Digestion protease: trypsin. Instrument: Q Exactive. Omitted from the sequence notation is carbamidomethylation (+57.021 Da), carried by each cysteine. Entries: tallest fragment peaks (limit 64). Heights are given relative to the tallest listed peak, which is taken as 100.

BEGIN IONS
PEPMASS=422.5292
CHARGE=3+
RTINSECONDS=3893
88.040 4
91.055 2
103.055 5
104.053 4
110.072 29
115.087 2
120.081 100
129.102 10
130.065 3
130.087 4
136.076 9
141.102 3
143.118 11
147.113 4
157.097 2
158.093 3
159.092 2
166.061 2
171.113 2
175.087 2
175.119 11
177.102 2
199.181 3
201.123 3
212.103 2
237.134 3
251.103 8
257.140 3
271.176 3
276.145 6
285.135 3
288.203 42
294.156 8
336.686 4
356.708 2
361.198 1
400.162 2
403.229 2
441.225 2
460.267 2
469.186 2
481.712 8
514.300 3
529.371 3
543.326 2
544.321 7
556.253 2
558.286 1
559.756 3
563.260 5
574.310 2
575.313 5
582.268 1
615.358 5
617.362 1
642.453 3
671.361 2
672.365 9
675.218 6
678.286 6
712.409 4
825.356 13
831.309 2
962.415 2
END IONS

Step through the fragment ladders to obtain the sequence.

The precursor ion at m/z 422.5292 carries charge 3+, so its neutral mass is 1264.566 Da.

Start at 19.018 (water plus a proton) and follow the y series from the C-terminus:
y1 175.119: +156.101 = R
y2 288.203: +113.084 = L/I
y3 403.229: +115.026 = D
y4 563.260: +160.031 = C(+57.02)
y5 678.286: +115.026 = D
y6 825.356: +147.070 = F
y7 962.415: +137.059 = H
Difference between MH+ and the last y ion: 303.16 = a gap that fits F + R (order open)

From these steps alone: (303.16 Da)HFDCDLR. I and L are not distinguished.

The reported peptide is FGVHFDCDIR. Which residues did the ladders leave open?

Gap 303.16 -> FGV (303.158)
Total: 1264.566 Da calculated, 1264.566 Da from the precursor.

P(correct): 99%
Annotated peaks: 88.04: imm(D), 110.07: imm(H), 120.08: imm(F), 129.10: int GV-CO, 157.10: int GV, 158.09: y1-NH3, 175.12: y1, 177.10: a2, 237.13: int VH, 257.14: int HF-CO, 271.18: y2-NH3, 285.14: int HF, 288.20: y2, 294.16: int GVH, 400.16: int HFD, 403.23: y3, 441.23: b4, 481.71: y7++, 559.76: y9++, 563.26: y4, 678.29: y5, 825.36: y6, 962.42: y7